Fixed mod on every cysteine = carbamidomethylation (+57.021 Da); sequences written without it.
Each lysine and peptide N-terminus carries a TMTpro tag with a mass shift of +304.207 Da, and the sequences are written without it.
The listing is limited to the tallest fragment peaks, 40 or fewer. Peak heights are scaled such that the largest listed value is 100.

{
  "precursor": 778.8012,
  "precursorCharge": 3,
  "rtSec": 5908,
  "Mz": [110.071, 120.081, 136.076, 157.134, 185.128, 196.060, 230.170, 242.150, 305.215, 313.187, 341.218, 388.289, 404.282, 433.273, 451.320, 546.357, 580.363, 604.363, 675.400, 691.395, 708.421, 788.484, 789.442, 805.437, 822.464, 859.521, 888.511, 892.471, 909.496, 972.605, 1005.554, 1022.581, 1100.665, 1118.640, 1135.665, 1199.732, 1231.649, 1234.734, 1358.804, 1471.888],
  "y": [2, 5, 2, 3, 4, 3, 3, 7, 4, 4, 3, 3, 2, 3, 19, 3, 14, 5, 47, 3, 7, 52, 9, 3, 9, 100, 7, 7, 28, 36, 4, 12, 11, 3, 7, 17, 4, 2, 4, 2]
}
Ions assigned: internal AI-28 157.13 | internal AI 185.13 | internal LQ 242.15 | tag ion 305.22 | internal ALQ 313.19 | internal LQV 341.22 | b(1) 404.28 | y(1) 451.32 | y(2) 580.36 | b(3) 604.36 | b(4) 675.40 | y(3)-17 691.40 | y(3) 708.42 | b(5) 788.48 | y(4)-17 805.44 | y(4) 822.46 | b(6) 859.52 | y(5)-17 892.47 | y(5) 909.50 | b(7) 972.61 | y(6)-17 1005.55 | y(6) 1022.58 | b(8) 1100.67 | y(7)-17 1118.64 | y(7) 1135.67 | b(9) 1199.73 | y(8) 1234.73
Possible sequences:
#1 VEAAIALQVLISNQEK | 99%
Modified residues: only the fixed ones | Molecular formula: C92[13C]14H182N22[15N]4O31 | Monoisotopic mass: 2333.3815 Da | Precursor mass error: +0.1 ppm | Share of listed intensity explained: 89% | Bond coverage: 14 of 15

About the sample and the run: Origin (species): Rattus norvegicus. The sample: material: hippocampus; time: young adult (8 weeks old at start); tmt mix: ethanol gavage and water gavage rats; fraction: 17. Proteolysis was carried out with trypsin. Data acquired on Q Exactive HF.